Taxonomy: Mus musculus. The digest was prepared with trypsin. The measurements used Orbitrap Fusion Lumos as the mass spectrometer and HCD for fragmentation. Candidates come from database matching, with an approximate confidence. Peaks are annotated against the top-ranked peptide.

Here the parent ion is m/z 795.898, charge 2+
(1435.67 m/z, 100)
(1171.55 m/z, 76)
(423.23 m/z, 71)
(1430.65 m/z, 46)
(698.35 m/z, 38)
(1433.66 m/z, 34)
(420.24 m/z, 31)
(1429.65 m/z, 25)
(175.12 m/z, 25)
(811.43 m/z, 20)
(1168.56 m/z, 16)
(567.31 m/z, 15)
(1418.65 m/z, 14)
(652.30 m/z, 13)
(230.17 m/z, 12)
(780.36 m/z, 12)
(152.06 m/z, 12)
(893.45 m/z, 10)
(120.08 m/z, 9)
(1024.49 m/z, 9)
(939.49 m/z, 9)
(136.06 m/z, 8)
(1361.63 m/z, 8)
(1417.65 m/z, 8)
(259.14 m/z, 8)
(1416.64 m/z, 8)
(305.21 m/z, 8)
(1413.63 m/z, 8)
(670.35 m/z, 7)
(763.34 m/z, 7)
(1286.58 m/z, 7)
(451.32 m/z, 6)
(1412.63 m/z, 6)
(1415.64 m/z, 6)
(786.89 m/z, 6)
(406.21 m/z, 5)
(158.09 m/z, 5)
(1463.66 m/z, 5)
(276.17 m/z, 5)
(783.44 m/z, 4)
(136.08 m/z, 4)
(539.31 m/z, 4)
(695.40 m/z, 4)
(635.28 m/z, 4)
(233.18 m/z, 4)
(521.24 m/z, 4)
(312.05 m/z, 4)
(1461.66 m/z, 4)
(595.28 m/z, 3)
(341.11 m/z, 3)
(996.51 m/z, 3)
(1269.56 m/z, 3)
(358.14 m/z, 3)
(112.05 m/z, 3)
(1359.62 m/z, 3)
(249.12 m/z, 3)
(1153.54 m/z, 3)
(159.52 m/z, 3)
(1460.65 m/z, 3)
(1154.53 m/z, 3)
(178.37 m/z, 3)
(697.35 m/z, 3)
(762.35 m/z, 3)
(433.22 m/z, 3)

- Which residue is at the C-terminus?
  The residue is arginine (R).

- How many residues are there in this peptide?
  Length: 11 residues.

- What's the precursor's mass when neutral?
  The m/z less the proton mass (1.00728), all multiplied by 2, is 1589.781 Da.

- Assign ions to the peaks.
  y1 +R 175.12 | y2 +T 276.17 | y3 +F 423.23 | y5 +GD 595.28 | y6 +G 652.30 | y7 +Q 780.36 | y8 +I 893.45 | y9 +M 1024.49 | y10 +F 1171.55 | b1 +(+304.21)-D 420.24 | b2 +F 567.31 | b3 +M 698.35 | b4 +I 811.43 | b5 +Q 939.49 | b6 +G 996.51 | b8 +GD 1168.56 | y1-NH3 158.09 | y2-NH3 259.14 | y3-NH3 406.21 | y4-NH3 521.24 | y6-NH3 635.28 | y7-H2O 762.35 | y7-NH3 763.34 | y10-H2O 1153.54 | y10-NH3 1154.53 | a2 539.31 | a3 670.35 | a4 783.44 | parent-H2O++ 786.89 | FT internal 249.12 | QGGD internal 358.14 | imm. F 120.08 | whole tag 305.21

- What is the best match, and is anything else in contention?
  (+304.21)-DFMIQGGDFTR
Estimated confidence: confident

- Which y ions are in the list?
  y1, y2, y3, y5, y6, y7, y8, y9 and y10.